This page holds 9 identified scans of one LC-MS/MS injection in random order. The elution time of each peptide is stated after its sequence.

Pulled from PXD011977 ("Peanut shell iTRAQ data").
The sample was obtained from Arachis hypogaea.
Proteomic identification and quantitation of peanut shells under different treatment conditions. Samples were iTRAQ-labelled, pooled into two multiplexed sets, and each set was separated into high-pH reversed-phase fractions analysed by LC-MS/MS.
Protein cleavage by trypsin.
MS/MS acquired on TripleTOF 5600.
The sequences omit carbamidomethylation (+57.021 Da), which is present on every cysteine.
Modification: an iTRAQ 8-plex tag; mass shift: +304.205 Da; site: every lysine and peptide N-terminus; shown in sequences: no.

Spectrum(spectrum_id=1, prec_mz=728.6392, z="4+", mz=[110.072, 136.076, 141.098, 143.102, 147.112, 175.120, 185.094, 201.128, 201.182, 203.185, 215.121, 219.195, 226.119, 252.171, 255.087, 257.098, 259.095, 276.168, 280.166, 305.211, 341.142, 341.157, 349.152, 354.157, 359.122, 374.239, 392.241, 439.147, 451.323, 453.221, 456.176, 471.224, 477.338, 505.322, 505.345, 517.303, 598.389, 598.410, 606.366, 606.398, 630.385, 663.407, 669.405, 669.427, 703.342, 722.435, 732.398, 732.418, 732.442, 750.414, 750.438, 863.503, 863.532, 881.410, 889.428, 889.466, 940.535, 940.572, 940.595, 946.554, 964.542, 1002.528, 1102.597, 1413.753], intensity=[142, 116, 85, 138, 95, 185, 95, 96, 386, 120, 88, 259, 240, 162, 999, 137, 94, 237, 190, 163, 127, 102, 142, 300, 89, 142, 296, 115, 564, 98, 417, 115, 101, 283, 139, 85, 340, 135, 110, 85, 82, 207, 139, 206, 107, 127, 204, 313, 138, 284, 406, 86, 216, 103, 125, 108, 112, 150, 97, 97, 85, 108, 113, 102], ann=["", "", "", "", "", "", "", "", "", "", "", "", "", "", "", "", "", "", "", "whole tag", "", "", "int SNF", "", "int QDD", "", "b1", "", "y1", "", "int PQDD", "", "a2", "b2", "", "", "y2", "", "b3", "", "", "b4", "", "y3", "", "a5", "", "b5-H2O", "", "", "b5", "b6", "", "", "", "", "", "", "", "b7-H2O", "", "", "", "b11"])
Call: SLTGSITTSNFFNPQDDLAFK (confidence 99%)
Eluted at 46.3 min

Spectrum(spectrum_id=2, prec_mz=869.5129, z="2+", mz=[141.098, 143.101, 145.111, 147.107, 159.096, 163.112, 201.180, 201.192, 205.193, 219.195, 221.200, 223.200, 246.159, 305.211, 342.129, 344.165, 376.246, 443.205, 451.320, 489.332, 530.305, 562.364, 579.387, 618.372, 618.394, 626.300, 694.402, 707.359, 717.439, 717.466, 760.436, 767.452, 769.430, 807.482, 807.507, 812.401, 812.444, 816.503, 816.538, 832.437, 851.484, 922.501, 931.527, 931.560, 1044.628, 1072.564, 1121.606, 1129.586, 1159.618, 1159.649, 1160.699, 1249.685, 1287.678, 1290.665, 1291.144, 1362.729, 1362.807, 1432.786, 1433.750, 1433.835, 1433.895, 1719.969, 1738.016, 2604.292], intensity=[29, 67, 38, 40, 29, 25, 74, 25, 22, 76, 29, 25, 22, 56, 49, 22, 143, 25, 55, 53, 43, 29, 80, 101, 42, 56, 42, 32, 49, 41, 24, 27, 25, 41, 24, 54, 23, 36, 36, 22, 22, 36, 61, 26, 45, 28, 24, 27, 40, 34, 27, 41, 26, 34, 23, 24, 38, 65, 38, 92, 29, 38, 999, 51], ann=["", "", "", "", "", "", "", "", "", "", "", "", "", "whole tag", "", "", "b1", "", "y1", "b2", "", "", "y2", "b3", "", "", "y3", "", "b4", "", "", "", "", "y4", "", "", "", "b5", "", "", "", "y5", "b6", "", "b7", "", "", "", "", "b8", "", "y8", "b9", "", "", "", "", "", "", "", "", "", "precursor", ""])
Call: AIEVVDLDQK (confidence 99%)
Eluted at 22.8 min

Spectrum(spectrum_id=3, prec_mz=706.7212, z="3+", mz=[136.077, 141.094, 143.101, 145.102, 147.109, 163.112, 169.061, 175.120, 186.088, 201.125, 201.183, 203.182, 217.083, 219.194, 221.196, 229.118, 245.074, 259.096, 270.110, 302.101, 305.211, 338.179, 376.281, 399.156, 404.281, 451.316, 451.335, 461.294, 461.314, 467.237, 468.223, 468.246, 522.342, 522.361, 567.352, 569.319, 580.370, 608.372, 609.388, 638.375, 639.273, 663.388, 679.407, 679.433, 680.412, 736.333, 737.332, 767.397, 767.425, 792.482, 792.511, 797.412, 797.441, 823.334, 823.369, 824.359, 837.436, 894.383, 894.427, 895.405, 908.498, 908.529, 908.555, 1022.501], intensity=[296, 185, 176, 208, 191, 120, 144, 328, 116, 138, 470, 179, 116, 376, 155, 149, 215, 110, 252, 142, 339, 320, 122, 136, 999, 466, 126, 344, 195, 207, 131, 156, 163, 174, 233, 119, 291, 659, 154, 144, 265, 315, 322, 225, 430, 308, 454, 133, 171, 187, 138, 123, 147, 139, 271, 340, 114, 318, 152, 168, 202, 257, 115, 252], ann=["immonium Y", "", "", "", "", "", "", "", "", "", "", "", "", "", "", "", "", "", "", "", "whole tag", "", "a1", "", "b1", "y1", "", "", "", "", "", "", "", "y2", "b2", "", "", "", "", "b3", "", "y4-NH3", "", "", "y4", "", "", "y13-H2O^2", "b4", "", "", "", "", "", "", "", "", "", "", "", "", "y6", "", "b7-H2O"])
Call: VYAEEGSAVLDSAAK (confidence 99%)
Eluted at 24.6 min

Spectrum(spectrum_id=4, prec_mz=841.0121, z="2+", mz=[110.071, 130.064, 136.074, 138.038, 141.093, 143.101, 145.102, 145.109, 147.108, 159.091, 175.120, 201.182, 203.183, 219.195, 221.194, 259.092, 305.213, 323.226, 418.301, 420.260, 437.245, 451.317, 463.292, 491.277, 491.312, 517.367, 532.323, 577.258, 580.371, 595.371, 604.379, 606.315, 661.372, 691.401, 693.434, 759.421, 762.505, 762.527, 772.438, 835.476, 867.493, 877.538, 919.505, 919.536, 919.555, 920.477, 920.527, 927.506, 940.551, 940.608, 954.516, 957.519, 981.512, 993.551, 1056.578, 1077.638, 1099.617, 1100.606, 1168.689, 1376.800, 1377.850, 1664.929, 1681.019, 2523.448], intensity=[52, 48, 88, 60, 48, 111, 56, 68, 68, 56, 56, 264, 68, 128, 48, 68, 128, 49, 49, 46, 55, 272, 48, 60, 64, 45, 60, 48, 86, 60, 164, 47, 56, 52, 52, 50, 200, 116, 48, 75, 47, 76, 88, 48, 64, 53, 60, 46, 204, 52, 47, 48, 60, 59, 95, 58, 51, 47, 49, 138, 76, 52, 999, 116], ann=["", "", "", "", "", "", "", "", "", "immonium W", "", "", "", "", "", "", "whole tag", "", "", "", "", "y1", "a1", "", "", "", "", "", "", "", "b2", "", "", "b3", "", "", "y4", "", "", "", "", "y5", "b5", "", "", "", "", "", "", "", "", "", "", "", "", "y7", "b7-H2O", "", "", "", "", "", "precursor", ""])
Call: WLSLDPTLK (confidence 99%)
Eluted at 37.6 min

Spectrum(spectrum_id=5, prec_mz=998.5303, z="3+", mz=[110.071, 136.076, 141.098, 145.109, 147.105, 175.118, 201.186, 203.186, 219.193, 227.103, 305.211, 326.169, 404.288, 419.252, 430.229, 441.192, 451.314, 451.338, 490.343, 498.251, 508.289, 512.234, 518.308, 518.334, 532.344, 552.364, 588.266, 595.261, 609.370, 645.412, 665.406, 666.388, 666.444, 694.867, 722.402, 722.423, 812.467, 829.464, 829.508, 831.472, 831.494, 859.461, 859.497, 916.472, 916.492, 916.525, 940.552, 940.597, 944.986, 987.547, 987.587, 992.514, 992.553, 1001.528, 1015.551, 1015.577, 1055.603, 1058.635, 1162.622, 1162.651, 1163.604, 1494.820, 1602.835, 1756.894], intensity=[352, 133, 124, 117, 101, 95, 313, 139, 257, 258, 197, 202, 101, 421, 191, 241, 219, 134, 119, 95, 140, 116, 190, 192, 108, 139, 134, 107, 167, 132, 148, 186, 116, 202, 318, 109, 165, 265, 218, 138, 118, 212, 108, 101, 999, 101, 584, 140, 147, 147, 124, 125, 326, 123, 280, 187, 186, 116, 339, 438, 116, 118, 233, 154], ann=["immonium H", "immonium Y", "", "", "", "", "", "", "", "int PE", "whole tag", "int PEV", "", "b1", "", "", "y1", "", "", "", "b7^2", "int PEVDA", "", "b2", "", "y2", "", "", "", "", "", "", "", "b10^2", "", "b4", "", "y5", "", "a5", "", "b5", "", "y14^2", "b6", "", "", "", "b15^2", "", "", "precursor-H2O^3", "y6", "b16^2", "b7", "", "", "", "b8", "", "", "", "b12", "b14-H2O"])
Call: NVFGHGVFPEVDATNLYYGGTK (confidence 99%)
Eluted at 37.0 min

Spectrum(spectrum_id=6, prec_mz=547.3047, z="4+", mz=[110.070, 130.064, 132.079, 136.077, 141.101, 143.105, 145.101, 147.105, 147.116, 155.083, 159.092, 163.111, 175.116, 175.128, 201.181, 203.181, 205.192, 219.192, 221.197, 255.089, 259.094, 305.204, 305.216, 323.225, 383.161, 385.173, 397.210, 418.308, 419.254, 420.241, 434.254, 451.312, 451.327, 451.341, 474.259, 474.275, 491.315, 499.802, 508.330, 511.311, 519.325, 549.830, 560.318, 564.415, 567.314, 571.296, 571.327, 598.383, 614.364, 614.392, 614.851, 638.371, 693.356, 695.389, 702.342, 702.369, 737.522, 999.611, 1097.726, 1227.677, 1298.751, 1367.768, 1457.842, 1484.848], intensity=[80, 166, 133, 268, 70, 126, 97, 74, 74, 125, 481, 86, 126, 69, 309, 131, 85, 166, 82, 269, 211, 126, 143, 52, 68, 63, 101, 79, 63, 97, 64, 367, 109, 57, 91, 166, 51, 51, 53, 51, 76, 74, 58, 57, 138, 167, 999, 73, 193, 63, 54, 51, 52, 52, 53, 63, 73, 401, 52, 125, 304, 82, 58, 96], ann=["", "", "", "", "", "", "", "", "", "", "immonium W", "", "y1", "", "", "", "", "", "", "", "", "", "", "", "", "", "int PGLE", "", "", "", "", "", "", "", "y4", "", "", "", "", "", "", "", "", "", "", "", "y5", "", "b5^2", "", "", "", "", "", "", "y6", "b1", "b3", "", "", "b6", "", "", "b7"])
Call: KFDVEAWMPGLER (confidence 99%)
Eluted at 39.5 min

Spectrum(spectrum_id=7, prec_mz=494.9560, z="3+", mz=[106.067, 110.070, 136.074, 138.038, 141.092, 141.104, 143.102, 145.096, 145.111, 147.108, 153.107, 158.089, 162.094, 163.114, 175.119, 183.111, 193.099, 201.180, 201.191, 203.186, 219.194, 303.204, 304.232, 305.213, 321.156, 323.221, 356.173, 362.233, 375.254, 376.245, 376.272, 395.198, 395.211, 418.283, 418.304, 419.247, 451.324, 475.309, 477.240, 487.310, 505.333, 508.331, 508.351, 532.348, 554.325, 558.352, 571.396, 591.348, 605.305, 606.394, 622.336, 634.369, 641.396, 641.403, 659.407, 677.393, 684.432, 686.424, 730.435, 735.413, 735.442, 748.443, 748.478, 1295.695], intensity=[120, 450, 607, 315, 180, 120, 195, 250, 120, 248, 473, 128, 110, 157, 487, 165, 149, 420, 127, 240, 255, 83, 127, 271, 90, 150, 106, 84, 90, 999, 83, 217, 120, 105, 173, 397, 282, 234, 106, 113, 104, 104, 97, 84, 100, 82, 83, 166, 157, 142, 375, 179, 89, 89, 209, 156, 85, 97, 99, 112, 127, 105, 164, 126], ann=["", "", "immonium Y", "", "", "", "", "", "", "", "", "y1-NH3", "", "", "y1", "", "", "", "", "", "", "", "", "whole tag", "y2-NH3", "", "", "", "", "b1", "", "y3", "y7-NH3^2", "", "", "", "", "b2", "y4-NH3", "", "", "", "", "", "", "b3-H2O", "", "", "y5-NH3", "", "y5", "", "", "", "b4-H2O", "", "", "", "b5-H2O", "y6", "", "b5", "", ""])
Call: AVTTAIQVGYR (confidence 99%)
Eluted at 17.9 min

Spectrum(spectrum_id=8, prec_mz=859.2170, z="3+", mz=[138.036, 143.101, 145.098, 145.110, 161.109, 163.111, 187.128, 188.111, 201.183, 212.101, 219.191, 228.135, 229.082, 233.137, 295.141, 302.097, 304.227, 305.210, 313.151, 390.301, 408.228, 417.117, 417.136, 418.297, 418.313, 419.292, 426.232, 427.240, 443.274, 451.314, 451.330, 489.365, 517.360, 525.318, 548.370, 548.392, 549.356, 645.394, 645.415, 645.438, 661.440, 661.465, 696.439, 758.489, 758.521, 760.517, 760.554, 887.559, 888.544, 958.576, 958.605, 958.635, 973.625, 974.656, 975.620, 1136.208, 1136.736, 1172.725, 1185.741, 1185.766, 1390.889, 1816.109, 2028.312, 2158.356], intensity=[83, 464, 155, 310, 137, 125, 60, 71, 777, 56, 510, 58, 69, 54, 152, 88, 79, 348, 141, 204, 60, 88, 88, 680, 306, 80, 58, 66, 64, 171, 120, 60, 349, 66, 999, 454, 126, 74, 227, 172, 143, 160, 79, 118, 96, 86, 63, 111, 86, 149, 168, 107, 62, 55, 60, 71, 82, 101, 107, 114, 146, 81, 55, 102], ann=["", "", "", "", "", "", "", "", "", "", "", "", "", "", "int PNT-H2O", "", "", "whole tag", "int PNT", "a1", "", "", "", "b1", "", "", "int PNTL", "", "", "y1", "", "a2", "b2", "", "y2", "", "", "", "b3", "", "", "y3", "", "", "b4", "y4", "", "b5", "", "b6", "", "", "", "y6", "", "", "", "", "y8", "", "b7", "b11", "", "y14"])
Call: IVQIEAKPNTLVLPK (confidence 99%)
Eluted at 27.5 min

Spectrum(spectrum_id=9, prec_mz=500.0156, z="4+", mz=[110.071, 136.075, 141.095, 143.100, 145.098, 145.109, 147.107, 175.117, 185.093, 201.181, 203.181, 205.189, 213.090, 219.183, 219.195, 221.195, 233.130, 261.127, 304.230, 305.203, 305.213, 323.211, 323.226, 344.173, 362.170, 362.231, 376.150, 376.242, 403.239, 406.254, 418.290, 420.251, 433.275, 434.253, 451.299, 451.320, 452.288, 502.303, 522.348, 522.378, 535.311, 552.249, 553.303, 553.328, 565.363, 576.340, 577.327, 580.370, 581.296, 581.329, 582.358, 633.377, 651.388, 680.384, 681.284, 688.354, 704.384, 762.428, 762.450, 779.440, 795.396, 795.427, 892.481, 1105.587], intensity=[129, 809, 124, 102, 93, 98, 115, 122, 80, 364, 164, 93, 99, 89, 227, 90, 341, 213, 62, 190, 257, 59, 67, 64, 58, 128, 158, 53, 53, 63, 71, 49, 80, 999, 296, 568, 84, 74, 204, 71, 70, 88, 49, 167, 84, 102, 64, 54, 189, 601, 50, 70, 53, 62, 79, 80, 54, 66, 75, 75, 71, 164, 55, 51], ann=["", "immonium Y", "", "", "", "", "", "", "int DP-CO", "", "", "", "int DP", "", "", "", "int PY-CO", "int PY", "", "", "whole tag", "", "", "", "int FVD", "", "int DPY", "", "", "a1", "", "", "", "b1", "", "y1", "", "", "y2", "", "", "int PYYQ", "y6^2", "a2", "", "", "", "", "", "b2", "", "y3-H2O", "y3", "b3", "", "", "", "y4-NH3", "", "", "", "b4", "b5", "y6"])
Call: EFVDPYYQEAK (confidence 99%)
Eluted at 20.8 min